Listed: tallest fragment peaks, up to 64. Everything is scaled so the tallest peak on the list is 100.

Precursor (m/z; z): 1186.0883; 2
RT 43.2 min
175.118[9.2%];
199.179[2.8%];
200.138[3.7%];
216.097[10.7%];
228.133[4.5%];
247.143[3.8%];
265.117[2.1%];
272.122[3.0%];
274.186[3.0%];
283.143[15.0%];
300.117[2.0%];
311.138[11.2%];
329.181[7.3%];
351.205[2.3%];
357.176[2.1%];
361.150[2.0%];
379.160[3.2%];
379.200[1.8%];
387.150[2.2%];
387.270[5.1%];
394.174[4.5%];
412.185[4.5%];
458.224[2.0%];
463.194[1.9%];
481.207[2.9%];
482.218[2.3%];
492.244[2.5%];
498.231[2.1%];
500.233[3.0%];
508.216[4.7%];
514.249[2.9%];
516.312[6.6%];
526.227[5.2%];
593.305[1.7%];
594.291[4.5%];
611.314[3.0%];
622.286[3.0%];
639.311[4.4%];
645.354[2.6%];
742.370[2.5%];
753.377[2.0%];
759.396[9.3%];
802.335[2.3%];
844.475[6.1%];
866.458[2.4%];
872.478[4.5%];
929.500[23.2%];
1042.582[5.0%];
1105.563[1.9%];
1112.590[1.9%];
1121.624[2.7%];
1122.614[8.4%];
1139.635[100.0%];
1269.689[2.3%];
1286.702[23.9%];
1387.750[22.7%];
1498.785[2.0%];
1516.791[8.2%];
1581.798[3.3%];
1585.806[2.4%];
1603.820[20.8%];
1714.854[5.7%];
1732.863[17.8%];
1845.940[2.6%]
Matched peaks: [(175.118, "y1"), (200.138, "NI-CO internal"), (216.097, "TN internal"), (228.133, "NI internal"), (265.117, "YT internal"), (274.186, "y2"), (283.143, "a2"), (311.138, "b2"), (329.181, "TNI internal"), (357.176, "NIE internal"), (361.150, "YTN-H2O internal"), (379.160, "YTN internal"), (387.270, "y3"), (394.174, "b3-H2O"), (412.185, "b3"), (458.224, "TNIE internal"), (492.244, "YTNI internal"), (498.231, "a4"), (508.216, "b4-H2O"), (516.312, "y4"), (526.227, "b4"), (611.314, "a5"), (622.286, "b5-NH3"), (639.311, "b5"), (645.354, "y5"), (742.370, "y6-NH3"), (759.396, "y6"), (872.478, "y7"), (929.500, "y8"), (1042.582, "y9"), (1121.624, "y10-H2O"), (1122.614, "y10-NH3"), (1139.635, "y10"), (1286.702, "y11"), (1387.750, "y12"), (1498.785, "y13-H2O"), (1516.791, "y13"), (1585.806, "y14-H2O"), (1603.820, "y14"), (1714.854, "y15-H2O"), (1732.863, "y15"), (1845.940, "y16")]
Proposed peptide: FYTNIESETFPIGLNEEIVR, firm, 99%
Formula: C108H163N25O35
Mass error: -5.2 ppm
Backbone bonds with an ion: 18 of 19
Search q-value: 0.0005
From protein: FeS assembly protein SufB (Fjoh_1184, A5FKQ8)
Location: 22-41
Protein's organism: Flavobacterium johnsoniae
Stretches of unproven order: F1-Y2

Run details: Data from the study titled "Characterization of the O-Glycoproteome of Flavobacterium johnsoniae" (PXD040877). In terms of species, the sample is from Flavobacterium johnsoniae UW101. Enzyme: trypsin. MS/MS acquired on Orbitrap Fusion Lumos.